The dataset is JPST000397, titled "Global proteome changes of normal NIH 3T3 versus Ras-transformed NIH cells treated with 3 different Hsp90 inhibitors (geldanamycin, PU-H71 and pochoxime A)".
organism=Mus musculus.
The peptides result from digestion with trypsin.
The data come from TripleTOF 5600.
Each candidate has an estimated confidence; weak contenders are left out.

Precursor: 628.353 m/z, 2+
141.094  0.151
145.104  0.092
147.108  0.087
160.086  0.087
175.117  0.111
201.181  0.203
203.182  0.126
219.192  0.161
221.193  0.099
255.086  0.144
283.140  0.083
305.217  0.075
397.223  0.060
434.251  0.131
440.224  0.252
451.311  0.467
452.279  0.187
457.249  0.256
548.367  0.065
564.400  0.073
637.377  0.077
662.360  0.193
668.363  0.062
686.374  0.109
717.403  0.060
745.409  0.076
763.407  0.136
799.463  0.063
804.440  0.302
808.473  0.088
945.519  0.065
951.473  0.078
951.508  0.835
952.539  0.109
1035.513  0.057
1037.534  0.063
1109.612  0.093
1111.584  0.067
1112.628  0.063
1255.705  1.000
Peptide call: [+304.2054]-FSFLPGGAR [firm, 99%]
PTMs: an iTRAQ 8-plex tag on the N-terminus
Chemical formula: C52[13C]7H90N15[15N]O14
Explained intensity: 38%
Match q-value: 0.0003
Source protein: FAD-linked sulfhydryl oxidase ALR (Gfer, P56213)
Residues: 16-24
Observed mass: 1254.691 Da
Order not shown by the fragments: P5-A8
Fragment matches:
141.094  0.151 (unknown)
145.104  0.092 (unknown)
147.108  0.087 (unknown)
160.086  0.087 (unknown)
175.117  0.111 (y1)
201.181  0.203 (unknown)
203.182  0.126 (unknown)
219.192  0.161 (unknown)
221.193  0.099 (unknown)
255.086  0.144 (unknown)
283.140  0.083 (internal PGGA)
305.217  0.075 (unknown)
397.223  0.060 (unknown)
434.251  0.131 (unknown)
440.224  0.252 (y5-17)
451.311  0.467 (unknown)
452.279  0.187 (b1)
457.249  0.256 (y5)
548.367  0.065 (unknown)
564.400  0.073 (unknown)
637.377  0.077 (unknown)
662.360  0.193 (unknown)
668.363  0.062 (b3-18)
686.374  0.109 (b3)
717.403  0.060 (y7)
745.409  0.076 (unknown)
763.407  0.136 (unknown)
799.463  0.063 (b4)
804.440  0.302 (y8)
808.473  0.088 (unknown)
945.519  0.065 (unknown)
951.473  0.078 (unknown)
951.508  0.835 (unknown)
952.539  0.109 (unknown)
1035.513  0.057 (unknown)
1037.534  0.063 (unknown)
1109.612  0.093 (unknown)
1111.584  0.067 (unknown)
1112.628  0.063 (unknown)
1255.705  1.000 (parent)